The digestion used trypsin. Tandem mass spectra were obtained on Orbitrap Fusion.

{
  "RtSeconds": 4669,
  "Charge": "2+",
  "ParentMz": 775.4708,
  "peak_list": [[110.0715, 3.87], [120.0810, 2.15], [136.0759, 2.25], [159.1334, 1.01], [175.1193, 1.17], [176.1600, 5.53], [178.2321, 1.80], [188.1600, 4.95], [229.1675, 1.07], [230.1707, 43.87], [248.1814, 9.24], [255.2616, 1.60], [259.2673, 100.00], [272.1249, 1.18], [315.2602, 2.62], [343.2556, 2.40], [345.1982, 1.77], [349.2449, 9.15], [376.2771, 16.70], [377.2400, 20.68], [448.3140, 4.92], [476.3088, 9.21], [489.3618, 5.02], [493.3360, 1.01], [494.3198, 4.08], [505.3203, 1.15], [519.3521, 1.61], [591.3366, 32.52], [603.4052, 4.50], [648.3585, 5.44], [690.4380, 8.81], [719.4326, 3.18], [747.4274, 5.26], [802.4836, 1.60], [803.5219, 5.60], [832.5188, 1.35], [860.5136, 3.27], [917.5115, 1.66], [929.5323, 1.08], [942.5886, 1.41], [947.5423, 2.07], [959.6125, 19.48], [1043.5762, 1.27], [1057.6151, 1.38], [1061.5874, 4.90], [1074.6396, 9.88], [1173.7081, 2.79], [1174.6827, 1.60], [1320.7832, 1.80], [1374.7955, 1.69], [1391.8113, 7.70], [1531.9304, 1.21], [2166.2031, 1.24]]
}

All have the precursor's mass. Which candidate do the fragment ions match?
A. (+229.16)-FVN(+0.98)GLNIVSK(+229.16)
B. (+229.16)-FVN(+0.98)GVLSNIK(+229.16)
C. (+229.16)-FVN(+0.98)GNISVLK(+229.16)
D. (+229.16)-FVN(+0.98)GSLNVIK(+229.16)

Option: B; peptide: (+229.16)-FVN(+0.98)GVLSNIK(+229.16). Count the b and y ions that match: 9 for A, 16 for B, 11 for C and 11 for D.

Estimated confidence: 0.99
Peak assignments:
  120.0810 imm(F)
  230.1707 intact tag
  272.1249 internal VN(+0.98)G
  349.2449 a1
  376.2771 y1
  377.2400 b1
  448.3140 a2
  476.3088 b2
  489.3618 y2
  591.3366 b3
  603.4052 y3
  648.3585 b4
  690.4380 y4
  719.4326 a5
  747.4274 b5
  803.5219 y5
  832.5188 a6
  860.5136 b6
  929.5323 b7-H2O
  942.5886 y7-NH3
  947.5423 b7
  959.6125 y7
  1043.5762 b8-H2O
  1057.6151 y8-NH3
  1061.5874 b8
  1074.6396 y8
  1173.7081 y9